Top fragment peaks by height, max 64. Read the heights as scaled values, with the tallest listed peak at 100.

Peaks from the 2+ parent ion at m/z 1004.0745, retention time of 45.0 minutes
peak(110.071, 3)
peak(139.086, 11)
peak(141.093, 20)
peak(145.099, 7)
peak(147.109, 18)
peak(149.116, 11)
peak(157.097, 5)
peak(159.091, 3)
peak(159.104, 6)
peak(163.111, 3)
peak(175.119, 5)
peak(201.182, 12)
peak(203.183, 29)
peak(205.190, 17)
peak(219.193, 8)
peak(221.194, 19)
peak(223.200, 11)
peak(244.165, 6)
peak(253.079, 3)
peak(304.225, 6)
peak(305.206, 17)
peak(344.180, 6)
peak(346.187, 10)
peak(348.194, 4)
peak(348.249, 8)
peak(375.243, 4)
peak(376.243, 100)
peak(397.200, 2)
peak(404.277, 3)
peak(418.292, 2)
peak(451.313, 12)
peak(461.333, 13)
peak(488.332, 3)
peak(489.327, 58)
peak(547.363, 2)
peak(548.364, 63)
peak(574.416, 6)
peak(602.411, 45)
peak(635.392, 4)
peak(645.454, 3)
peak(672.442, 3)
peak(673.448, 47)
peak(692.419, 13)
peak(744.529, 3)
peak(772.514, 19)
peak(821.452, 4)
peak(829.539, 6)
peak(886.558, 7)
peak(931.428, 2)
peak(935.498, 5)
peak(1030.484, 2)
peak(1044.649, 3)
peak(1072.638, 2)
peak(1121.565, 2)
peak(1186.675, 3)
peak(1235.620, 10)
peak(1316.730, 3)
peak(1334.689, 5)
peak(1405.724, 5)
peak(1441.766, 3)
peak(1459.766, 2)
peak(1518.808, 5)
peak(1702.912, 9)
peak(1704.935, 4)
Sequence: [iTRAQ8plex]-AILAVGGWNEGSPK[iTRAQ8plex] (prob. 99%)
Modified residues: an iTRAQ 8-plex tag on the N-terminus and an iTRAQ 8-plex tag on K14
Chemical formula: C77[13C]14H147N23[15N]2O25
Calculated monoisotopic mass: 2006.1410 Da
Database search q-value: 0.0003
Neutral mass: 2006.134 Da
Stretches of unproven order: none
Fragment matches:
y1	451.313
y2	548.364
y3	635.392
y4	692.419
y5	821.452
y6	935.498
y7	1121.565
y9	1235.620
y10	1334.689
y11	1405.724
y12	1518.808
b1	376.243
b2	489.327
b3	602.411
b4	673.448
b5	772.514
b6	829.539
b7	886.558
b8	1072.638
b9	1186.675
b12	1459.766
b12-H2O	1441.766
a1	348.249
a2	461.333
a3	574.416
a4	645.454
internal VG	157.097
Imm-W	159.091

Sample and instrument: In terms of species, the sample is from Penaeus vannamei. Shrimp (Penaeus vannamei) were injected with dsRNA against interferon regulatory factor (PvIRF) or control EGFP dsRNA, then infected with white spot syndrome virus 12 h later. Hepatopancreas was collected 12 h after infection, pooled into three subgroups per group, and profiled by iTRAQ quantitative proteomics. Experimental condition: material: hepatopancreas; treatment: white spot syndrome virus infection; time: 12 h post infection. The digest was prepared with trypsin. Instrument | Q Exactive HF.